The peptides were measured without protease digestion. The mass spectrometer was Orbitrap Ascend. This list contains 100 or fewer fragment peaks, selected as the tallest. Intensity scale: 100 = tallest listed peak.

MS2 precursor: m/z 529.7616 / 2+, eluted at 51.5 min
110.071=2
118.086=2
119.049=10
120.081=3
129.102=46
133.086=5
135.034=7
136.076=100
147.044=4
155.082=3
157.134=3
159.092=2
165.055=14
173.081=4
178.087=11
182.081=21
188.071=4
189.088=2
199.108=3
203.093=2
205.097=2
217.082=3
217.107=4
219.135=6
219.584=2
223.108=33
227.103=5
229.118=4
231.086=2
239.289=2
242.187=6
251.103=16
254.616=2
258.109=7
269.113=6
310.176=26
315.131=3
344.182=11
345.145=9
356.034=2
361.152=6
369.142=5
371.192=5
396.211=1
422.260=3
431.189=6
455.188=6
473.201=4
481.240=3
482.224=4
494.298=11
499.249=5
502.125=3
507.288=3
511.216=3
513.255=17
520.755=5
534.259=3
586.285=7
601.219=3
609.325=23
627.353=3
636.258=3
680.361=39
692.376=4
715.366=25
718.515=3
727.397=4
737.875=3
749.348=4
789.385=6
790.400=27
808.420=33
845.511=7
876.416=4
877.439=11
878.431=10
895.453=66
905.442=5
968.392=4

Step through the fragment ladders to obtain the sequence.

Precursor m/z 529.7616 at 2+ works out to 1057.509 Da neutral mass.

y ions: C-terminus first, starting mass water plus a proton (19.018):
y1 182.081: +163.063 = Y
y2 310.176: +128.095 = K
y4 494.298: +184.122 = a gap (could be A + L/I, in either order)
y5 609.325: +115.027 = D
y6 680.361: +71.036 = A
y7 808.420: +128.059 = Q
y8 895.453: +87.033 = S
Gap between the last y ion and the whole peptide (MH+): 163.06 = Y

b ions in order from the N-terminus, measured from a proton (1.007):
b2 251.103: +250.096 = a gap (could be C + F, or S + Y, in either order)
b 636.258: +385.155 = a gap that this step does not resolve
b 749.348: +113.090 = L/I
b 877.439: +128.091 = K
Last b -> MH+ - H2O (whole peptide): 163.07 = Y

b 636.258 plus y 494.298 differs from the neutral mass plus two protons by 71.03 = A

The spectrum is assigned to YSQADALKY, calculated mass 1057.508 Da. Note that the steps do not separate L from I.

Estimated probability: 99%
Peak annotations: 136.076 (Y immonium), 895.453 (y8), 680.361 (y6), 223.108 (a2), 808.420 (y7), 310.176 (y2), 609.325 (y5), 182.081 (y1), 251.103 (b2), 494.298 (y4), 877.439 (b8), 878.431 (y8-17), 258.109 (internal ADA), 242.187 (internal LK), 361.152 (b3-18), 520.755 (parent-18^2+), 371.192 (internal ADAL), 749.348 (b7), 636.258 (b6), 315.131 (internal QAD)